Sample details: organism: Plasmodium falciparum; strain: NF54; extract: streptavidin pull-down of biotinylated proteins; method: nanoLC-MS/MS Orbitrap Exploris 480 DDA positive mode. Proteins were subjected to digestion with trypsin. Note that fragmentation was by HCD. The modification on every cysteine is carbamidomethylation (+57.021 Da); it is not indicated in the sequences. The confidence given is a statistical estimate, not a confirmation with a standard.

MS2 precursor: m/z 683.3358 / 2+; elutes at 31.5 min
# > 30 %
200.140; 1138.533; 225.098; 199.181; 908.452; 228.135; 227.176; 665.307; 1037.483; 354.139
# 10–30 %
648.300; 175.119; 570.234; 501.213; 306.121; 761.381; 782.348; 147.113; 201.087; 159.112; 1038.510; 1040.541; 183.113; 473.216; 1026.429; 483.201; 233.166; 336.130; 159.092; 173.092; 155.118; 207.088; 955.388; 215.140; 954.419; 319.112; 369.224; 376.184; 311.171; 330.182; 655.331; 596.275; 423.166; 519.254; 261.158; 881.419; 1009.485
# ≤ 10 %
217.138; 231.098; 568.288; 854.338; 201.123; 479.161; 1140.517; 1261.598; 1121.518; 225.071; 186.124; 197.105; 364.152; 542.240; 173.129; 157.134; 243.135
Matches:
1. NLTEFLENTER, 99%
Modified residues: none; Theoretical neutral mass: 1364.6572 Da; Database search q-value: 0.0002
Peak labels: 175.119 y1, 519.254 y4, 648.300 y5, 761.381 y6, 908.452 y7, 1037.483 y8, 1138.533 y9, 228.135 b2, 1121.518 y9-17, 311.171 b3-18, 200.140 a2